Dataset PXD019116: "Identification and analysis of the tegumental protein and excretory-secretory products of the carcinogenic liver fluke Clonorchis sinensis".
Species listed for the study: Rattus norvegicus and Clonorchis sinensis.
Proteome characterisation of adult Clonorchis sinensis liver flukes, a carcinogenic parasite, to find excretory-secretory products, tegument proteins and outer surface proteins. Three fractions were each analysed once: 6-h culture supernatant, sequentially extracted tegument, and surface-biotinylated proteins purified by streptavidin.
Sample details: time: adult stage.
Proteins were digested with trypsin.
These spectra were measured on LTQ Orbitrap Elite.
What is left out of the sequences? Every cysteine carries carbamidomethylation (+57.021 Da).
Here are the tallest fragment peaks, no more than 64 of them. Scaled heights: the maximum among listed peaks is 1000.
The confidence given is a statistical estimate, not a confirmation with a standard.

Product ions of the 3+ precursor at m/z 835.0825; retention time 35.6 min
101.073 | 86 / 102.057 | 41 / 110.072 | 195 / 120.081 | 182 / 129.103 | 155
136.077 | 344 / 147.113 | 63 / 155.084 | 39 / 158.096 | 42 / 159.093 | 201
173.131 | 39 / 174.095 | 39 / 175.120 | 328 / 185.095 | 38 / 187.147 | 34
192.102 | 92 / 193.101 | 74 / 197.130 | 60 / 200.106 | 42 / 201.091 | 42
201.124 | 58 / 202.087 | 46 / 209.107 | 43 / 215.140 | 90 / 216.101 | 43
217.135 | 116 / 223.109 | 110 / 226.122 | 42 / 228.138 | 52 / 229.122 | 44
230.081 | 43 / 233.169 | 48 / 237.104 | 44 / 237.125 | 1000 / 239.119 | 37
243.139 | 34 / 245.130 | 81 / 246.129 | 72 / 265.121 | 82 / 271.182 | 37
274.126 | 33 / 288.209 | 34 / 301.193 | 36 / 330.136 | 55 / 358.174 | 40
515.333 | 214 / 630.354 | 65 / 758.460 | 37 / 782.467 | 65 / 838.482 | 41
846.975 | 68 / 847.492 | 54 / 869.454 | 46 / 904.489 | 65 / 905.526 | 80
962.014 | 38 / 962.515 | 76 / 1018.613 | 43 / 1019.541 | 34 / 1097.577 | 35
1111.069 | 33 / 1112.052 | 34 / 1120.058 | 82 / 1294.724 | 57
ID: TYSNDDDELRFEIFKDNLLR
Confidence: near certain
Mods: none
Calculated monoisotopic mass: 2502.2027 Da
Share of listed intensity explained: 54%
Backbone bonds with an ion: 13 of 19
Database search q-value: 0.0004
Neutral mass: 2502.226 Da
Annotation:
101.073 | 86 unassigned / 102.057 | 41 imm. E / 110.072 | 195 unassigned / 120.081 | 182 imm. F / 129.103 | 155 unassigned
136.077 | 344 imm. Y / 147.113 | 63 unassigned / 155.084 | 39 unassigned / 158.096 | 42 y1-NH3 / 159.093 | 201 unassigned
173.131 | 39 unassigned / 174.095 | 39 unassigned / 175.120 | 328 y1 / 185.095 | 38 unassigned / 187.147 | 34 unassigned
192.102 | 92 unassigned / 193.101 | 74 unassigned / 197.130 | 60 unassigned / 200.106 | 42 unassigned / 201.091 | 42 unassigned
201.124 | 58 unassigned / 202.087 | 46 unassigned / 209.107 | 43 unassigned / 215.140 | 90 unassigned / 216.101 | 43 unassigned
217.135 | 116 unassigned / 223.109 | 110 unassigned / 226.122 | 42 unassigned / 228.138 | 52 unassigned / 229.122 | 44 unassigned
230.081 | 43 unassigned / 233.169 | 48 unassigned / 237.104 | 44 unassigned / 237.125 | 1000 a2 / 239.119 | 37 unassigned
243.139 | 34 unassigned / 245.130 | 81 unassigned / 246.129 | 72 unassigned / 265.121 | 82 b2 / 271.182 | 37 y2-NH3
274.126 | 33 unassigned / 288.209 | 34 y2 / 301.193 | 36 unassigned / 330.136 | 55 unassigned / 358.174 | 40 internal-KDN
515.333 | 214 y4 / 630.354 | 65 y5 / 758.460 | 37 y6 / 782.467 | 65 y12++ / 838.482 | 41 unassigned
846.975 | 68 y13++ / 847.492 | 54 unassigned / 869.454 | 46 unassigned / 904.489 | 65 y14++ / 905.526 | 80 y7
962.014 | 38 y15++ / 962.515 | 76 y15++ isotope / 1018.613 | 43 y8 / 1019.541 | 34 unassigned / 1097.577 | 35 unassigned
1111.069 | 33 y18-H2O++ / 1112.052 | 34 unassigned / 1120.058 | 82 y18++ / 1294.724 | 57 y10